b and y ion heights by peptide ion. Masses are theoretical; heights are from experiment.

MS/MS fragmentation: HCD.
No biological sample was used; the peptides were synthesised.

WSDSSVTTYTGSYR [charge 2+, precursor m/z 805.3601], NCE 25
274.12,120 [b2]
389.15,160 [b3]
482.24,160 [y4]
583.28,200 [y5]
662.28,80 [b6]
746.35,240 [y6]
847.39,360 [y7]
948.44,999 [y8]
1047.51,320 [y9]
1134.54,280 [y10]
1221.57,240 [y11]
1336.60,320 [y12]
1423.63,240 [y13]

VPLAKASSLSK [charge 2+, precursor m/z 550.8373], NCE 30
147.11,40 [y1]
197.13,80 [b2]
234.14,50 [y2]
310.21,30 [b3]
381.25,30 [b4]
396.23,20 [y8^2]
452.78,60 [y9^2]
501.30,999 [y10^2]
509.34,10 [b5]
521.29,30 [y5]
592.33,90 [y6]
720.43,90 [y7]
791.46,160 [y8]
867.53,20 [b9]
904.55,140 [y9]
954.56,20 [b10]
1001.60,50 [y10]

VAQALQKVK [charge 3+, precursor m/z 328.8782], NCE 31
147.11,589 [y1]
171.11,210 [b2]
246.18,330 [y2]
299.17,160 [b3]
308.21,70 [y5^2]
343.73,50 [y6^2]
370.21,60 [b4]
374.28,480 [y3]
407.76,60 [y7^2]
443.28,90 [y8^2]
502.33,370 [y4]
615.42,410 [y5]
686.46,999 [y6]
739.45,30 [b7]
814.51,30 [y7]

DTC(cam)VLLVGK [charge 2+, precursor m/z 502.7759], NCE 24
147.11,50 [y1]
204.13,579 [y2]
217.08,480 [b2]
303.20,320 [y3]
377.11,230 [b3]
394.74,789 [y7^2]
416.29,340 [y4]
445.26,160 [y8^2]
476.18,150 [b4]
529.37,769 [y5]
589.27,120 [b5]
628.44,679 [y6]
702.35,100 [b6]
788.47,999 [y7]
801.42,50 [b7]

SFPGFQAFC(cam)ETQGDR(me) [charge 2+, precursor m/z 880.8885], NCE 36
189.13,410 [y1]
235.11,50 [b2]
361.18,100 [y3]
489.24,50 [y4]
590.29,220 [y5]
719.33,240 [y6]
763.84,240 [y13^2]
879.36,569 [y7]
1026.43,819 [y8]
1097.47,999 [y9]
1225.53,330 [y10]
1372.59,120 [y11]
1429.62,210 [y12]
1526.67,110 [y13]

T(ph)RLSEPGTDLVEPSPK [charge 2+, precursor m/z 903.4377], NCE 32
147.11,50 [y1]
244.17,999 [y2]
331.20,110 [y3]
428.25,999 [y4]
557.29,170 [y5]
570.30,120 [y11^2]
656.36,60 [y6]
769.45,140 [y7]
812.93,270 [y15^2]
884.47,40 [y8]
1139.59,270 [y11]
1268.64,30 [y12]
1355.67,30 [y13]
1468.75,40 [y14]

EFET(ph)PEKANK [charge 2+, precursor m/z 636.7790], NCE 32
147.11,260 [y1]
261.16,200 [y2]
277.12,220 [b2]
332.19,310 [y3]
343.70,80 [y6^2]
406.16,40 [b3]
460.29,210 [y4]
471.19,340 [b7^2]
498.72,50 [y8^2]
572.26,130 [y9^2]
589.33,70 [y5]
686.38,999 [y6]
867.40,40 [y7]
941.37,30 [b7]
996.44,80 [y8]
1126.45,30 [b9]